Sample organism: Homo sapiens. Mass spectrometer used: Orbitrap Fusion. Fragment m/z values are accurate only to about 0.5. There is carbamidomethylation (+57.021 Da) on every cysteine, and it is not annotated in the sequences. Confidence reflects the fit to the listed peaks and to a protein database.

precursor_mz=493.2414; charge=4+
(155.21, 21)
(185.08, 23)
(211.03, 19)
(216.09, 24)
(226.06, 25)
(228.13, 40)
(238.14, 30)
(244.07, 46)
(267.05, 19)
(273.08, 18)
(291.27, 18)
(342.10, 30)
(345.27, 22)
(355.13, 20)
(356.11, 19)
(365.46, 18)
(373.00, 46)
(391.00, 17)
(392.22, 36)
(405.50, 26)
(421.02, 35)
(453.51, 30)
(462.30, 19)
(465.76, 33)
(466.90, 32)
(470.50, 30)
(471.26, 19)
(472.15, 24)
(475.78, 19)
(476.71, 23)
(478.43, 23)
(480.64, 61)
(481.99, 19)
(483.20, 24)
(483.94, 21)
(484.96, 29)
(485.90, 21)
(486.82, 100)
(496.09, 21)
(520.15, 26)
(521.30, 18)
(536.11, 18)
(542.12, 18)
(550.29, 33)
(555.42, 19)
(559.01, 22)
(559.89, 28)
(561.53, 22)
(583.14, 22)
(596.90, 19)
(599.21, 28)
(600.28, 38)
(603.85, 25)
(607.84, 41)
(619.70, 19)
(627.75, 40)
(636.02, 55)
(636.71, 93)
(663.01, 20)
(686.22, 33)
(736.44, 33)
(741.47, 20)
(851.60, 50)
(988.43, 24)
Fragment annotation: 636.71 y11++, 851.60 y7, 607.84 y10++, 228.13 b2, 600.28 b5, 392.22 y3, 736.44 y6, 686.22 y12++, 342.10 b3, 988.43 y8, 155.21 y1, 741.47 y13-H2O++, 521.30 y4, 291.27 y2
Call: VQNEEVGPEHDSQETK(+8)K(+8)
Posterior probability: 99%
Modified residues: a heavy SILAC label on K16 and a heavy SILAC label on K17
Protein match: CapZ-interacting protein (RCSD1, Q6JBY9)
Location: 322-338
Taxon: Homo sapiens
Neutral mass: 1968.936 Da